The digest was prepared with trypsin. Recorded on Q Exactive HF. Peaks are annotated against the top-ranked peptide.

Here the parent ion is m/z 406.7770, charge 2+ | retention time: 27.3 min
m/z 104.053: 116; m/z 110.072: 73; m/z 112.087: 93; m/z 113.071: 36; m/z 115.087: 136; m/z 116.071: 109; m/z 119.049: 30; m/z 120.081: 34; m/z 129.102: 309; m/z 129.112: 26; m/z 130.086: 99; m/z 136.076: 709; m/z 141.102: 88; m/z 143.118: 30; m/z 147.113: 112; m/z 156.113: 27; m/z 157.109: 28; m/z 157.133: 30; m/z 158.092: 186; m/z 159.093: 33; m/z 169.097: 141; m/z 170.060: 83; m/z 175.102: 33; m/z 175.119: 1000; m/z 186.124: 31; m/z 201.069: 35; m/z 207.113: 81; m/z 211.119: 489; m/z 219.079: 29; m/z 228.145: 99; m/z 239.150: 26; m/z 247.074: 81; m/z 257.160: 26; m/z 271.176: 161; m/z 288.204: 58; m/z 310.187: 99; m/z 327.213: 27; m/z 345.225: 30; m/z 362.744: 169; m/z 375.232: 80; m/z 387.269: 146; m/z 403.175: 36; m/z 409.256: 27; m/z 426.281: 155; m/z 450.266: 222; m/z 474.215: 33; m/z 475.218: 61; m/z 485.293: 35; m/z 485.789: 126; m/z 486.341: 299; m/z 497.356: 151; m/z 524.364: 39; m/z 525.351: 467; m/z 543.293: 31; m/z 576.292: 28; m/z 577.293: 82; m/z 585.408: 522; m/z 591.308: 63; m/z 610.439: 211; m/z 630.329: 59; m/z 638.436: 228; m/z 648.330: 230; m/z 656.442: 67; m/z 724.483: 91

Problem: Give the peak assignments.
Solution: y1 +R at 175.119, y2 +L at 288.204, y3 +V at 387.269, y4 +V at 486.341, y5 +V at 585.408, b2 +AR at 228.145, b3 +V at 327.213, b4 +V at 426.281, b5 +V at 525.351, b6 +L at 638.436, y1-H2O at 157.109, y1-NH3 at 158.092, y2-NH3 at 271.176, y6-NH3 at 724.483, y6-NH3²⁺ at 362.744, b2-NH3 at 211.119, b3-NH3 at 310.187, b4-NH3 at 409.256, a5 at 497.356, a6 at 610.439, imm(R-NH3) at 112.087, imm(R) at 129.112

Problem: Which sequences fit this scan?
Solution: ARVVVLR - confident, 99%